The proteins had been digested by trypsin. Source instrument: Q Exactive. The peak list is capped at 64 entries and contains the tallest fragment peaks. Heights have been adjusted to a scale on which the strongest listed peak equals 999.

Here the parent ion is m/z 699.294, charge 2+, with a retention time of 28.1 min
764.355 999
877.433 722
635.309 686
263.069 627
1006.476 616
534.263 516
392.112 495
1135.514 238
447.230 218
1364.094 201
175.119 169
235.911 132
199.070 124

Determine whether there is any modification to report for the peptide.
Yes, the peptide bears oxidation on M1.

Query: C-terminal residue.
Arginine (R)

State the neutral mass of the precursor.
The calculation (m/z − 1.00728) × 2 returns 1396.573 Da.

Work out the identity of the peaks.
m/z 175.119: y1
m/z 199.070: b2-CH4SO
m/z 263.069: b2
m/z 392.112: b3
m/z 447.230: y4
m/z 534.263: y5
m/z 635.309: y6
m/z 764.355: y7
m/z 877.433: y8
m/z 1006.476: y9
m/z 1135.514: y10

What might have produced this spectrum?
{"M[+15.9949]DEELETSGNTR": 0.99}

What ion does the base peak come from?
m/z 764.355 is due to y7, that is, the last 7 residues (ETSGNTR), charge 1+.

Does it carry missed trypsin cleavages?
None.

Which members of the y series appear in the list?
y1, y4, y5, y6, y7, y8, y9 and y10.

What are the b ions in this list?
b2 and b3.